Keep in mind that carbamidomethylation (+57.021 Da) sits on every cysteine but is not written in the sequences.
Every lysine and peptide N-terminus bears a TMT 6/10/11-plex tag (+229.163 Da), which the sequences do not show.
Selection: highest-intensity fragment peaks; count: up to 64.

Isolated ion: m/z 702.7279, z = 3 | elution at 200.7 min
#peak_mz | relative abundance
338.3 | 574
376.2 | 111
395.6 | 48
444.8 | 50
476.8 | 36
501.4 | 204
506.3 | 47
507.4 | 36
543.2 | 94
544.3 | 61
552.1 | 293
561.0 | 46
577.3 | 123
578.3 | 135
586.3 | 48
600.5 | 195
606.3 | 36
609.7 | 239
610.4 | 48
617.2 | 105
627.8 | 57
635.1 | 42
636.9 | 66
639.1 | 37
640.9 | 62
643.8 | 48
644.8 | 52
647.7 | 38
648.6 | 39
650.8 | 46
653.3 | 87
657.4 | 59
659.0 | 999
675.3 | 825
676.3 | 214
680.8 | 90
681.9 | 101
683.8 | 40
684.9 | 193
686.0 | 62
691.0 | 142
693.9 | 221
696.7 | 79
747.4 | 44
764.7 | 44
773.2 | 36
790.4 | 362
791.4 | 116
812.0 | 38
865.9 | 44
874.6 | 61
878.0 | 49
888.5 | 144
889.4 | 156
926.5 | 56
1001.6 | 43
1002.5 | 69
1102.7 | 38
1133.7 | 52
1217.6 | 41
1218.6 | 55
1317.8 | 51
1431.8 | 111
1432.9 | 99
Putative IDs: {"YIAPTILTDVDPN[Deamidated]SK": "good"}
Theoretical neutral mass: 2105.1662 Da; Bonds covered: 10 of 14; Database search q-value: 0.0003; Organism: Rattus norvegicus
Fragment assignments:
376.2 y(1)
578.3 y(3)
675.3 y(4)
338.3 y(4)++
790.4 y(5)
395.6 y(5)++
889.4 y(6)
1218.6 y(9)
506.3 b(2)
577.3 b(3)
888.5 b(6)
1001.6 b(7)
501.4 b(7)++
1102.7 b(8)
552.1 b(8)++
1217.6 b(9)
659.0 b(10)++
1431.8 b(11)
865.9 b(14)++
600.5 b(9)-H2O++
747.4 a(5)
609.7 b(9)++ or y(9)++
676.3 y(4) M+1
791.4 y(5) M+1
1432.9 b(11) M+1

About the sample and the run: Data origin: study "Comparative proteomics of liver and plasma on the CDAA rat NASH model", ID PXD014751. Species: Rattus norvegicus. Sample details: strain: Han Wistar (RjHan:WI); time: 12 weeks on diet; diet: CDAA and CSAA animals mixed in one TMT plex. Cleavage enzyme: trypsin. Acquisition details: instrument Orbitrap Fusion Lumos, fragmentation CID. Expect fragment mass errors of up to 0.5 m/z.